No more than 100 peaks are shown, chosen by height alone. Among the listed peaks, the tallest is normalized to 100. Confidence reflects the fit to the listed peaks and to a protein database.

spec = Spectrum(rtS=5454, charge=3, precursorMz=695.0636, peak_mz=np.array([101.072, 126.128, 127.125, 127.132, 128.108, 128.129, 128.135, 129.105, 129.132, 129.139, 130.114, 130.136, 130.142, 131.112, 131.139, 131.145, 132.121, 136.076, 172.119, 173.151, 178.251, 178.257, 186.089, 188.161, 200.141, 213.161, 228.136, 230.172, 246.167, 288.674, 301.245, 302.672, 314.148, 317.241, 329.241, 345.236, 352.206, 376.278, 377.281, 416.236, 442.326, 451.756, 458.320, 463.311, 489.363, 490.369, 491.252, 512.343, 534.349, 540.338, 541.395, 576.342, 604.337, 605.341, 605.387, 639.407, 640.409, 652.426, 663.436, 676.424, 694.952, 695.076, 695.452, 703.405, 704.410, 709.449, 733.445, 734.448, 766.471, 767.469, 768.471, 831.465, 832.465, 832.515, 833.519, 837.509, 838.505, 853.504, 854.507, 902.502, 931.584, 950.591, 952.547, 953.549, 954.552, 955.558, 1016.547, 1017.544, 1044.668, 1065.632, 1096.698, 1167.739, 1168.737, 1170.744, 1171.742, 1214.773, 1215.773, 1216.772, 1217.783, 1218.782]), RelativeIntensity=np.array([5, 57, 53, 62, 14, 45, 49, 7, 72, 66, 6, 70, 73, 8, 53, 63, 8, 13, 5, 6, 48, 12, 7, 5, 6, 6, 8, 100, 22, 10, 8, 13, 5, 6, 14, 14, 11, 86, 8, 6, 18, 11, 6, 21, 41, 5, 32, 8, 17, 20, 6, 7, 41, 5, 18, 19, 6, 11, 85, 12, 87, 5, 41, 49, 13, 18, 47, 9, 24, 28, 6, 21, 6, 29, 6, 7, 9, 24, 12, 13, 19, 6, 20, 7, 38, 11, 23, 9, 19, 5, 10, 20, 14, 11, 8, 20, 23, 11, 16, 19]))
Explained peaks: 376.28 y1 +K(tmt), 489.36 y2 +L, 652.43 y3 +Y, 709.45 y4 +G, 766.47 y5 +G, 853.50 y6 +S, 954.55 y7 +T, 491.25 b2 +(tmt)-M(ox)N, 604.34 b3 +L, 703.41 b4 +V, 831.47 b5 +Q, 902.50 b6 +A, 1016.55 b7 +N, 540.34 b3-CH4SO, 639.41 b4-CH4SO, 767.47 b5-CH4SO, 838.51 b6-CH4SO, 952.55 b7-CH4SO, 1065.63 b8-CH4SO, 576.34 a3, 314.15 internal-QAN, 101.07 immonium Q, 136.08 immonium Y, 230.17 whole tag, 126.13 tag reporter, 127.13 tag reporter, 127.13 tag reporter, 128.13 tag reporter, 128.14 tag reporter, 129.13 tag reporter, 129.14 tag reporter, 130.14 tag reporter, 130.14 tag reporter, 131.14 tag reporter, 131.15 tag reporter, 377.28 y1 isotope, 490.37 y2 isotope, 605.34 b3 isotope, 640.41 b4-CH4SO isotope, 704.41 b4 isotope, 768.47 b5-CH4SO isotope, 832.47 b5 isotope, 854.51 y6 isotope, 953.55 b7-CH4SO isotope, 955.56 y7 isotope, 1017.54 b7 isotope
Best candidate: (tmt)-M(ox)NLVQANITSGGYLK(tmt)
Assignment confidence: 99%
Calculated mass: 2082.1549 Da
Explained intensity: 62%
Cleavages seen: 13 of 14
Observed mass: 2082.169 Da

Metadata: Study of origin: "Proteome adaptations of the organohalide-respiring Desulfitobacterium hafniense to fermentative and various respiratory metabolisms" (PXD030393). The sample under study is from Desulfitobacterium hafniense DCB-2. Experimental condition: strain: DCB-2; material: cells; extract: OFF-Gel peptide fraction; fraction: 12. The digest was prepared with trypsin. The peptide ions were fragmented by HCD; the mass spectrometer was Orbitrap Fusion Lumos.